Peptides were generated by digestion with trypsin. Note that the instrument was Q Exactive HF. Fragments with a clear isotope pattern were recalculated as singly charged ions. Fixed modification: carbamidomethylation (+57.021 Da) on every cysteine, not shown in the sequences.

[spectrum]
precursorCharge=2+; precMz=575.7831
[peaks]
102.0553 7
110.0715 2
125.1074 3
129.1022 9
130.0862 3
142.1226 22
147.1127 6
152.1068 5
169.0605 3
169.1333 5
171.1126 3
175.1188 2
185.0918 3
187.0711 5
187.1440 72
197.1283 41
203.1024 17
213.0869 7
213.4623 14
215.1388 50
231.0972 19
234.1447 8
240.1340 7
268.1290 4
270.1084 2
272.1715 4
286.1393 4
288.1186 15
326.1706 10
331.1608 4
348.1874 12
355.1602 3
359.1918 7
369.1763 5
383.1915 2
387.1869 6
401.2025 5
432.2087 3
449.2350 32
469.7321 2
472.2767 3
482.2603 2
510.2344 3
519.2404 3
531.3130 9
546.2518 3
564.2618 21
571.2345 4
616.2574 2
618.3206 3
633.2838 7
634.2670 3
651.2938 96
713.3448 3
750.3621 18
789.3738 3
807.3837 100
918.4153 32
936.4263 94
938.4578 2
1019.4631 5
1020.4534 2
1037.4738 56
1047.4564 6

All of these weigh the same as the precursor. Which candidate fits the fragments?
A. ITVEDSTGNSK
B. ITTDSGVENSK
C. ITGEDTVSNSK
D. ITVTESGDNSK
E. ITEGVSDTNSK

E fits best. Match counts for b and y ions: 7 for A, 7 for B, 9 for C, 7 for D and 13 for E.

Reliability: 99%
Annotation:
147.1127: y1
234.1447: y2
348.1874: y3
449.2350: y4
564.2618: y5
651.2938: y6
750.3621: y7
807.3837: y8
936.4263: y9
1037.4738: y10
519.2404: y10++
215.1388: b2
401.2025: b4
129.1022: y1-H2O
130.0862: y1-NH3
331.1608: y3-NH3
432.2087: y4-NH3
546.2518: y5-H2O
633.2838: y6-H2O
634.2670: y6-NH3
789.3738: y8-H2O
918.4153: y9-H2O
1019.4631: y10-H2O
1020.4534: y10-NH3
510.2344: y10-H2O++
197.1283: b2-H2O
326.1706: b3-H2O
383.1915: b4-H2O
482.2603: b5-H2O
187.1440: a2
169.0605: internal EG-H2O
187.0711: internal EG
203.1024: internal TE-CO
213.0869: internal TE-H2O
231.0972: internal TE
268.1290: internal EGV-H2O
270.1084: internal TEG-H2O
286.1393: internal EGV
288.1186: internal TEG
387.1869: internal TEGV
102.0553: imm(E)